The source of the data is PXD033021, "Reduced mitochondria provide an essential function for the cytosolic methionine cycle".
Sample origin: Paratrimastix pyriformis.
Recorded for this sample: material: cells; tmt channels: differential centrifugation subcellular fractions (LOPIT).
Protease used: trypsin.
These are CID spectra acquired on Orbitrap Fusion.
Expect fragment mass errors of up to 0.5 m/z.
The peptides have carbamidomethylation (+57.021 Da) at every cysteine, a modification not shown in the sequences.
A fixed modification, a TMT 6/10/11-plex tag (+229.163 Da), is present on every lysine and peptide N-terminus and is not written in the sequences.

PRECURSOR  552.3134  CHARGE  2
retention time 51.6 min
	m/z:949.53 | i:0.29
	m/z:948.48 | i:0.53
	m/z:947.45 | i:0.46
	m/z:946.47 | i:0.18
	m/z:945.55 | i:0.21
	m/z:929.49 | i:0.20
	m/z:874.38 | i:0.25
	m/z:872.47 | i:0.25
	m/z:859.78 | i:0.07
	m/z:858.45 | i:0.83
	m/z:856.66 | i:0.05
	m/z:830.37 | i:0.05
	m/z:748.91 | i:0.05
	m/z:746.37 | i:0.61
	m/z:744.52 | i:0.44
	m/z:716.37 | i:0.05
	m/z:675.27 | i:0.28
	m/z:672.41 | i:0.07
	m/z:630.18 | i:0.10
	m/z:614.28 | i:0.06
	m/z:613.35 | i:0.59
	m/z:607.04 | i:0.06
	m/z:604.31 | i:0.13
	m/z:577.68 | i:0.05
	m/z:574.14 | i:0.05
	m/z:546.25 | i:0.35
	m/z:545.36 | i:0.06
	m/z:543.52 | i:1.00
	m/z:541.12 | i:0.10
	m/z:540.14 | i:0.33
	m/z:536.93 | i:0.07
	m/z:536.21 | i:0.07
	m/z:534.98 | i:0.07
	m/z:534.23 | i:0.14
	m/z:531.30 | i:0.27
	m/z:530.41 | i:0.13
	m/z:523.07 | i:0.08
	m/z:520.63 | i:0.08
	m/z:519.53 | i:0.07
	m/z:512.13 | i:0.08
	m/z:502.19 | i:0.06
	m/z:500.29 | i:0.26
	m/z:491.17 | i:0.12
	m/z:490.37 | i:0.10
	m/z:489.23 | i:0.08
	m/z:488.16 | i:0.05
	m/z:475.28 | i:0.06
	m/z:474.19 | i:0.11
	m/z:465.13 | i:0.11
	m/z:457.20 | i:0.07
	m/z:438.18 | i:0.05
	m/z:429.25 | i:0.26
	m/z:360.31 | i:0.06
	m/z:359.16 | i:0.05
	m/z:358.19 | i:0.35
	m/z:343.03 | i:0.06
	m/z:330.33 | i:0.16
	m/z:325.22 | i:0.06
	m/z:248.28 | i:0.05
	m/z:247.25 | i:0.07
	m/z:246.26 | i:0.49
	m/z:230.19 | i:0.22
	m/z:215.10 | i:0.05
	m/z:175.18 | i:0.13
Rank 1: QAALMQGR
Estimated confidence: very high
Not ruled out: none
Modifications: only the fixed ones | Elemental formula: C43[13C]4H83N14[15N]O13S | Source protein: SUMO-activating enzyme subunit uba-2 (PAPYR_766, A0ABQ8UUE8) | Organism: Paratrimastix pyriformis | Order not fixed by the main ion series: none
Annotation:
| m/z | ion |
|---|---|
| 175.18 | y1 |
| 215.10 | y2-17 |
| 246.26 | y4^2+ |
| 330.33 | a1 |
| 358.19 | b1 |
| 359.16 | b1 M+1 |
| 360.31 | y3 |
| 429.25 | b2 |
| 474.19 | y4-17 |
| 491.17 | y4 |
| 500.29 | b3 |
| 543.52 | p-18^2+ |
| 604.31 | y5 |
| 613.35 | b4 |
| 614.28 | b4 M+1 |
| 675.27 | y6 |
| 716.37 | a5 |
| 744.52 | b5 |
| 746.37 | y7 |
| 872.47 | b6 |
| 929.49 | b7 |